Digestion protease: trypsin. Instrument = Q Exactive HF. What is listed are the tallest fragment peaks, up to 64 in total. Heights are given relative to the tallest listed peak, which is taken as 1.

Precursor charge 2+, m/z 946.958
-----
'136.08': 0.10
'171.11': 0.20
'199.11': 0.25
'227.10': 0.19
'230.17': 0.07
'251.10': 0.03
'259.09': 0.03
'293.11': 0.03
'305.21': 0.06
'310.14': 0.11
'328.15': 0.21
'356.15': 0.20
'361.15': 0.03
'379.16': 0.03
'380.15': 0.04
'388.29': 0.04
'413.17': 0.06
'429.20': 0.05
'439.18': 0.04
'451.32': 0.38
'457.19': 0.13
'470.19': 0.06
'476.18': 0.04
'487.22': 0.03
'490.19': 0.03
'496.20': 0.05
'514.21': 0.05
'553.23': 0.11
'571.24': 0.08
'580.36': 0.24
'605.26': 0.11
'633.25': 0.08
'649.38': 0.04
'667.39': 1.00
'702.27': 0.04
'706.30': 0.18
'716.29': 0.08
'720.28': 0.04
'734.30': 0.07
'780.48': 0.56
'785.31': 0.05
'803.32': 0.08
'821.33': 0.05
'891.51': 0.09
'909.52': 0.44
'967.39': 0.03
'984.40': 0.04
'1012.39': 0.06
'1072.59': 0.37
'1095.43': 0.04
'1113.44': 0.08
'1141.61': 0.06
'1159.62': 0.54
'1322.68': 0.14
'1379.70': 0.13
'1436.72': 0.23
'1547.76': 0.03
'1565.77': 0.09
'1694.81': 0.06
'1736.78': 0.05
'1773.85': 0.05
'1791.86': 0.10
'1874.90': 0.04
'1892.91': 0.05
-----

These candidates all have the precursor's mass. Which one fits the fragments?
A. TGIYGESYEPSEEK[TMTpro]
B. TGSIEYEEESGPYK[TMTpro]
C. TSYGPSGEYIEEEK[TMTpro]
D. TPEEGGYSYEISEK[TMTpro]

Chosen: D (TPEEGGYSYEISEK[TMTpro]).

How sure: 99%
Assigned peaks:
136.08 imm(Y)
171.11 a2
199.11 b2
227.10 PE internal
251.10 YS internal
259.09 EE internal
293.11 YE internal
305.21 cleaved tag
310.14 b3-H2O
328.15 b3
356.15 PEE internal
380.15 SYE internal
413.17 PEEG internal
429.20 a4
439.18 b4-H2O
451.32 y1
457.19 b4
470.19 PEEGG internal
496.20 b5-H2O
514.21 b5
553.23 b6-H2O
571.24 b6
580.36 y2
633.25 PEEGGY internal
649.38 y3-H2O
667.39 y3
706.30 a7
716.29 b7-H2O
734.30 b7
780.48 y4
803.32 b8-H2O
821.33 b8
891.51 y5-H2O
909.52 y5
984.40 b9
1072.59 y6
1095.43 b10-H2O
1113.44 b10
1141.61 y7-H2O
1159.62 y7
1322.68 y8
1379.70 y9
1436.72 y10
1547.76 y11-H2O
1565.77 y11
1694.81 y12
1773.85 y13-H2O
1791.86 y13
1892.91 parent